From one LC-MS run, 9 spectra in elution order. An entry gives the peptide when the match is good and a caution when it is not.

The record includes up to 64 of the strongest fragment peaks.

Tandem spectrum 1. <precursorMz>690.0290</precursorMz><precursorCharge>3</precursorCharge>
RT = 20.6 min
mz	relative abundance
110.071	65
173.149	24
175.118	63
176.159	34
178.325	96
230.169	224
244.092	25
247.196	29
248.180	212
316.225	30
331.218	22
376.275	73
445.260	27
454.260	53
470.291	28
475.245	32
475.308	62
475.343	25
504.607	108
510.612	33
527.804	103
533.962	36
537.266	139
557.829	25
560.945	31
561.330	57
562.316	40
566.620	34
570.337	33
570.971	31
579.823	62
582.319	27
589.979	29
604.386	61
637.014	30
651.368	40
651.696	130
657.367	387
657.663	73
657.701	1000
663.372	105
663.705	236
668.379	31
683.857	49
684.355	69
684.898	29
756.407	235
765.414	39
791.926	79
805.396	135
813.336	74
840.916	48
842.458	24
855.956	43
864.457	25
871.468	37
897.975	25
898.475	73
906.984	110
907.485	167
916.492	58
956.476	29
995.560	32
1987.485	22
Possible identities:
1. [TMT6plex]-TNHK[TMT6plex]DS[Phospho]QDEVK[TMT6plex] (0.95)
Mods: a TMT 6/10/11-plex tag on the N-terminus, a TMT 6/10/11-plex tag on K4, phosphorylation on S6 and a TMT 6/10/11-plex tag on K11; Formula: C76[13C]12H146N20[15N]3O31P; Intensity explained: 23%; Precursor neutral mass: 2067.065 Da
Annotation: y1 +K[TMT6plex] = 376.275 | y2 +V = 475.343 | y3 +E = 604.386 | b1 +[TMT6plex]-T = 331.218 | b2 +N = 445.260 | b3 +H = 582.319 | b4^2+ +K[TMT6plex] = 470.291 | b5^2+ +D = 527.804 | y6-98 = 916.492 | b6-98^2+ = 562.316 | b8-98^2+ = 683.857 | precursor-98^3+ = 657.367 | precursor-17^3+ = 684.355 | imm(H) = 110.071 | tag ion = 230.169

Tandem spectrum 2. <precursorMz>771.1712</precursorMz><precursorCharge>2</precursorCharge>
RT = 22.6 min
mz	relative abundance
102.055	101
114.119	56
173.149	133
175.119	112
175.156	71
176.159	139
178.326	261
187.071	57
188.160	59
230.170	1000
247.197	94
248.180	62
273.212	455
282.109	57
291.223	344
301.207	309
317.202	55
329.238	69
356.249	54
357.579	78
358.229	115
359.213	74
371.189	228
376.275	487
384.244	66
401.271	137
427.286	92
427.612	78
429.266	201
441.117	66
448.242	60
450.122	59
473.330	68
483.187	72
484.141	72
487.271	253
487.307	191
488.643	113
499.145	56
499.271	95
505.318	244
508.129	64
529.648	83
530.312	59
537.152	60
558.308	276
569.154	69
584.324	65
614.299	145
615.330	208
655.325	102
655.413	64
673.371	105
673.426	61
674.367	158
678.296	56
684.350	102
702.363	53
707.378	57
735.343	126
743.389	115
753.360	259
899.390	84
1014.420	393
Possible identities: no reliable match
Precursor neutral mass: 1540.328 Da

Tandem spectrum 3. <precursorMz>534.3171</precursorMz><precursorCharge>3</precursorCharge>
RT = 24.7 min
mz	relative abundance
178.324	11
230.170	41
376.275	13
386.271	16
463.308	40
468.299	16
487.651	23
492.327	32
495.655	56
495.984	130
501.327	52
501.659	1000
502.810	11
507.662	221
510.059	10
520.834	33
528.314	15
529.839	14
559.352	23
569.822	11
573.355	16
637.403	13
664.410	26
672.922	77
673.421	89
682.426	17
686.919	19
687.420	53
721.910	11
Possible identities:
1. [TMT6plex]-RLS[Phospho]K[TMT6plex]DSK[TMT6plex] (0.90)
Mods: a TMT 6/10/11-plex tag on the N-terminus, phosphorylation on S3, a TMT 6/10/11-plex tag on K4 and a TMT 6/10/11-plex tag on K7; Formula: C58[13C]12H125N15[15N]3O21P; Intensity explained: 58%; Precursor neutral mass: 1599.929 Da
Annotation: y1 +K[TMT6plex] = 376.275 | y2 +S = 463.308 | y4^2+ +K[TMT6plex]D = 468.299 | b1 +[TMT6plex]-R = 386.271 | b5^2+ = 569.822 | y5-98^2+ = 502.810 | y6-98^2+ = 559.352 | b5-98^2+ = 520.834 | precursor-98^3+ = 501.659 | precursor-18^3+ = 528.314 | tag ion = 230.170

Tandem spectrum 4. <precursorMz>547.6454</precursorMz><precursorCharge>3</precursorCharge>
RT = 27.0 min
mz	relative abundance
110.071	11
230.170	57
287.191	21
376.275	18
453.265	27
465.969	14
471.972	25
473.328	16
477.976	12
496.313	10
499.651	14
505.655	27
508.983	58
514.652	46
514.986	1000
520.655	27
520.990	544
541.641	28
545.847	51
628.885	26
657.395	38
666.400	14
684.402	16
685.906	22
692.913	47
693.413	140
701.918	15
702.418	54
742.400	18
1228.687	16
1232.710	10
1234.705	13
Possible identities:
1. [TMT6plex]-GPS[Phospho]VK[TMT6plex]K[TMT6plex]EE (0.70)
2. another sequence or form (0.30)
Precursor neutral mass: 1639.914 Da
Annotation: y4^2+ = 496.313 | y5^2+ +V = 545.847 | b1 +[TMT6plex]-G = 287.191 | y7-98^2+ = 628.885 | b3-98 = 453.265 | precursor-98^3+ = 514.986 | precursor-18^3+ = 541.641 | tag ion = 230.170

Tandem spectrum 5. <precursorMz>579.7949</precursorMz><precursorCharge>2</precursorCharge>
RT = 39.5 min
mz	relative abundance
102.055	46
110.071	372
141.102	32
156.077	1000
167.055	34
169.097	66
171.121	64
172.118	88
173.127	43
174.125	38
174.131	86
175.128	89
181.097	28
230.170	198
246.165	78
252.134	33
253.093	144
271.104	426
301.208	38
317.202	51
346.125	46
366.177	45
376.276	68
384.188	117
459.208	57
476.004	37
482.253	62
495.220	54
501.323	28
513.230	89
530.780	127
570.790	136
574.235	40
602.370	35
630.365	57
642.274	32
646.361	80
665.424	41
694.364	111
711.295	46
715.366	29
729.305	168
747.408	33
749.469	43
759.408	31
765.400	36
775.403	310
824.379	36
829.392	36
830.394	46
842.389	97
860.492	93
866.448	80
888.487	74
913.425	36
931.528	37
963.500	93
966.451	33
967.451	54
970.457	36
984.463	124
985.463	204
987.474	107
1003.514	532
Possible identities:
1. [TMT6plex]-SVTRS[Phospho]GSR (0.40)
2. [TMT6plex]-SISSGS[Phospho]RR (0.10)
3. another sequence or form (0.50)
Precursor neutral mass: 1157.575 Da
Annotation (top candidate): y5 = 642.274 | y7 +VT = 842.389 | b1 +[TMT6plex]-S = 317.202 | b7 = 984.463 | y7-18 = 824.379 | b7-18 = 966.451 | b7-17 = 967.451 | precursor-18^2+ = 570.790 | tag ion = 230.170

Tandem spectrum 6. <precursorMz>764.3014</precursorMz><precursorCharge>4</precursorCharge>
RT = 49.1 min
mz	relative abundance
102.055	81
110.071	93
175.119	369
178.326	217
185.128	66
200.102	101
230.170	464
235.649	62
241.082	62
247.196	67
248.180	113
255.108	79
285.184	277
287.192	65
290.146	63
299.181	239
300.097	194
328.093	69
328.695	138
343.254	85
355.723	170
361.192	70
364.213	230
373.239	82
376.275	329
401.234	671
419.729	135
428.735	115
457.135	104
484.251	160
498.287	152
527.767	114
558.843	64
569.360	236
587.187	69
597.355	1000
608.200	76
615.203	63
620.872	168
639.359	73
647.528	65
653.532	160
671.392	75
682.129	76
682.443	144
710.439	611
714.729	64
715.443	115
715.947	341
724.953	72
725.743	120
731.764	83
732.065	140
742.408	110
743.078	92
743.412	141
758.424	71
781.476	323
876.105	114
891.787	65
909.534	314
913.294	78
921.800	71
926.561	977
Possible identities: unidentified
Precursor neutral mass: 3053.176 Da

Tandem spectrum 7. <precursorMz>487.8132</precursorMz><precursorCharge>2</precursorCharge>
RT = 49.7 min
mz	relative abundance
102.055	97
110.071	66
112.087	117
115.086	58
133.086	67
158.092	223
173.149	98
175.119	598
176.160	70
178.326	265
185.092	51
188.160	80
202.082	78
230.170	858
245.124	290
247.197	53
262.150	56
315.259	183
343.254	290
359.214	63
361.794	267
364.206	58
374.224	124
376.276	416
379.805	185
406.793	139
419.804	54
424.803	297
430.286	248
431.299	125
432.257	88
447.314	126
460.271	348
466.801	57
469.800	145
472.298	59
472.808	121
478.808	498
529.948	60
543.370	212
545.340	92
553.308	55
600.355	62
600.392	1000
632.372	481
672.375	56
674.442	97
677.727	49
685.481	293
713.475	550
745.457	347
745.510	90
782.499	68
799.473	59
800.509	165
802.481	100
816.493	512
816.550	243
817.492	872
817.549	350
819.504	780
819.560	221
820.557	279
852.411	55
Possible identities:
1. [TMT6plex]-LSLGLSR (0.80)
2. another sequence or form (0.20)
Precursor neutral mass: 973.612 Da
Annotation: y1 +R = 175.119 | y2 +S = 262.150 | y4 +GL = 432.257 | y5 +L = 545.340 | y6 +S = 632.372 | b1 +[TMT6plex]-L = 343.254 | b2 +S = 430.286 | b3 +L = 543.370 | b4 +G = 600.392 | b5 +L = 713.475 | b6 +S = 800.509 | y1-17 = 158.092 | y2-17 = 245.124 | b6-18 = 782.499 | a1 = 315.259 | a5 = 685.481 | precursor-18^2+ = 478.808 | imm(R-17) = 112.087 | tag ion = 230.170

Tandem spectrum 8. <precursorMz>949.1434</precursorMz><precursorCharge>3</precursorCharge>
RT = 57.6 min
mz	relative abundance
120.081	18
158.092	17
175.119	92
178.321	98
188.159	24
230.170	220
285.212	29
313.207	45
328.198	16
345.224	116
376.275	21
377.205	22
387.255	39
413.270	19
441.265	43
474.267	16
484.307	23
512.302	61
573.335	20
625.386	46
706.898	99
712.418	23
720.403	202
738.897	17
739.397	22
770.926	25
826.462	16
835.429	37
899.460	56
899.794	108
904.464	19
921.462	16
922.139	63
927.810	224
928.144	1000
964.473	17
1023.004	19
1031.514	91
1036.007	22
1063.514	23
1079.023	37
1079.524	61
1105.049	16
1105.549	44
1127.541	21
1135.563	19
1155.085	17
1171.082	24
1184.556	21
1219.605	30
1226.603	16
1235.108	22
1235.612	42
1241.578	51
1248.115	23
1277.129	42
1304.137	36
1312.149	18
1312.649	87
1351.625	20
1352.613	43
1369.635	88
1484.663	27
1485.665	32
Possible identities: no peptide assigned
Precursor neutral mass: 2844.408 Da

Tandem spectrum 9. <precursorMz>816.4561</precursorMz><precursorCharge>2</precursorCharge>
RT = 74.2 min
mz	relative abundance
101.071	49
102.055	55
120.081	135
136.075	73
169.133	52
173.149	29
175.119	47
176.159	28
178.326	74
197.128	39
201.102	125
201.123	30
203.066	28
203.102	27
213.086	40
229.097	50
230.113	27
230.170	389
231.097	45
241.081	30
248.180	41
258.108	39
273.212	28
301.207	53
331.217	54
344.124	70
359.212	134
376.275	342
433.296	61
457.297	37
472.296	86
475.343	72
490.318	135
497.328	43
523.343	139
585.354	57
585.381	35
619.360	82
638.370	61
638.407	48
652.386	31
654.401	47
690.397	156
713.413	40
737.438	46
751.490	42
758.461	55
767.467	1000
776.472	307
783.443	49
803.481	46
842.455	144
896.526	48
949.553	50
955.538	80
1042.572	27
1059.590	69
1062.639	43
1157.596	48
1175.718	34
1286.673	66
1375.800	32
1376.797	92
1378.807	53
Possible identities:
1. [TMT6plex]-ELLS[Phospho]ELYVK[TMT6plex] (0.99)
Mods: a TMT 6/10/11-plex tag on the N-terminus, phosphorylation on S4 and a TMT 6/10/11-plex tag on K9; Formula: C67[13C]8H125N12[15N]2O23P; Intensity explained: 48%; Precursor neutral mass: 1630.898 Da
Annotation: y1 +K[TMT6plex] = 376.275 | y2 +V = 475.343 | y3 +Y = 638.407 | y4 +L = 751.490 | b1 +[TMT6plex]-E = 359.212 | b2 +L = 472.296 | b3 +L = 585.381 | y6-98 = 949.553 | y7-98 = 1062.639 | y8-98 = 1175.718 | b4-98 = 654.401 | b5-98 = 783.443 | b6-98 = 896.526 | b7-98 = 1059.590 | a1 = 331.217 | precursor-98^2+ = 767.467 | imm(E) = 102.055 | imm(Y) = 136.075 | tag ion = 230.170

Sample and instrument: Taxon: Mus musculus. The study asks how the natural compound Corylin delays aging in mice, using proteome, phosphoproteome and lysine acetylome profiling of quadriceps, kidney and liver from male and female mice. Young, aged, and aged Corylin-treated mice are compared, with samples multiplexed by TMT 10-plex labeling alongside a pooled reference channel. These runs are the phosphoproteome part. Recorded for this sample: strain: C57BL/6J; material: quadriceps muscle; extract: TiO2 phosphopeptide enrichment (acetyl-lysine flow-through); sex: female; mixed groups: young, aged, aged + Corylin, pooled reference. Protein digestion was performed with trypsin. The peptides were measured on Orbitrap Fusion Lumos.